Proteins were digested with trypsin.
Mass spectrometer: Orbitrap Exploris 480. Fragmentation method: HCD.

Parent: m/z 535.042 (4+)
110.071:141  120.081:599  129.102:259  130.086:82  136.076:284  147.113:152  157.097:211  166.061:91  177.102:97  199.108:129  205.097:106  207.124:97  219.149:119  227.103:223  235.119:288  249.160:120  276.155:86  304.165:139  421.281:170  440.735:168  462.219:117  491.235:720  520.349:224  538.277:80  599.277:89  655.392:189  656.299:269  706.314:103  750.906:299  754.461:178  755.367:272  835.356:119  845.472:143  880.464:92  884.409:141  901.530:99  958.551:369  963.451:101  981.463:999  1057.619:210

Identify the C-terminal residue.
Residue: lysine (K).

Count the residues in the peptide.
The peptide is 20 residues long.

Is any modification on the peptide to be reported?
Modifications to report: none.

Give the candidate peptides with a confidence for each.
VGFVPHPPILVPEVGHGEEK
Confidence in the match: secure

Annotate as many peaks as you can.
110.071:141[immonium H]  120.081:599[immonium F]  129.102:259[a2]  130.086:82[y1-17]  136.076:284[n/a]  147.113:152[y1]  157.097:211[b2]  166.061:91[n/a]  177.102:97[int GF-28]  199.108:129[int PE-28]  205.097:106[int GF]  207.124:97[int PH-28]  219.149:119[n/a]  227.103:223[int PE]  235.119:288[int PH]  249.160:120[n/a]  276.155:86[y2]  304.165:139[b3]  421.281:170[int PPIL]  440.735:168[n/a]  462.219:117[y4]  491.235:720[y9^2]  520.349:224[int PPILV]  538.277:80[n/a]  599.277:89[y5]  655.392:189[int PHPPIL]  656.299:269[y6]  706.314:103[n/a]  750.906:299[y14^2]  754.461:178[n/a]  755.367:272[y7]  835.356:119[n/a]  845.472:143[n/a]  880.464:92[n/a]  884.409:141[y8]  901.530:99[n/a]  958.551:369[n/a]  963.451:101[y9-18]  981.463:999[y9]  1057.619:210[b10]